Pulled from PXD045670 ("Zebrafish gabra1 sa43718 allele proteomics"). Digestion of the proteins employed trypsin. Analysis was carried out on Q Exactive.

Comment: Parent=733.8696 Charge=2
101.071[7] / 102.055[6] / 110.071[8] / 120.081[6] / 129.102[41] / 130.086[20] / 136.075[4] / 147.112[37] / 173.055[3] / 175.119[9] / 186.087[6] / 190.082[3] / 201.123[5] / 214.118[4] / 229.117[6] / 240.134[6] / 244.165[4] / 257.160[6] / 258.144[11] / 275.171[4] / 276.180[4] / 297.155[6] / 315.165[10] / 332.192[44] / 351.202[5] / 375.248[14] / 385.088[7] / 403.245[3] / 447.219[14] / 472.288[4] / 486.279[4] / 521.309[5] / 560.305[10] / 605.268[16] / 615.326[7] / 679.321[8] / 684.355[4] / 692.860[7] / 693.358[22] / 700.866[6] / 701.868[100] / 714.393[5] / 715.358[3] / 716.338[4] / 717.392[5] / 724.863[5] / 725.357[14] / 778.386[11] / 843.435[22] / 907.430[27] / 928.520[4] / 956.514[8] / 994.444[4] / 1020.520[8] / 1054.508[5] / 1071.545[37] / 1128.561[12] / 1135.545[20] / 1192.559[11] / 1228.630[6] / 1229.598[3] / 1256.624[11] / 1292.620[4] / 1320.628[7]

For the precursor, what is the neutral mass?
The neutral mass is 1465.725 Da, from (m/z − 1.00728) × 2.

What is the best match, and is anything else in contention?
RFVM(+15.99)EVEIDGQK [99%]

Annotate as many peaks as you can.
{"y(1)": 147.112, "y(2)": 275.171, "y(3)": 332.192, "y(4)": 447.219, "y(5)": 560.305, "b(3)": 403.245, "b(5)": 679.321, "b(6)": 778.386, "b(7)": 907.430, "b(8)": 1020.520, "b(9)": 1135.545, "b(10)": 1192.559, "b(11)": 1320.628, "y(1)-H2O": 129.102, "y(1)-NH3": 130.086, "y(2)-H2O": 257.160, "y(2)-NH3": 258.144, "y(3)-NH3": 315.165, "y(11)-H2O": 1292.620, "b(4)-CH4SO": 486.279, "b(5)-CH4SO": 615.326, "b(6)-CH4SO": 714.393, "b(7)-CH4SO": 843.435, "b(8)-CH4SO": 956.514, "b(9)-CH4SO": 1071.545, "b(10)-CH4SO": 1128.561, "b(11)-CH4SO": 1256.624, "a(2)": 276.180, "a(3)": 375.248, "prec-CH4SO 2+": 701.868, "prec-H2O 2+": 724.863, "prec-NH3 2+": 725.357, "immonium Q": 101.071, "immonium E": 102.055, "immonium F": 120.081}

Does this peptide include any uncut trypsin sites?
1, after R1.

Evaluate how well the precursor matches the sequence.
Error +0.8 ppm vs. calculated m/z 733.8690.

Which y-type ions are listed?
y1, y2, y3, y4 and y5.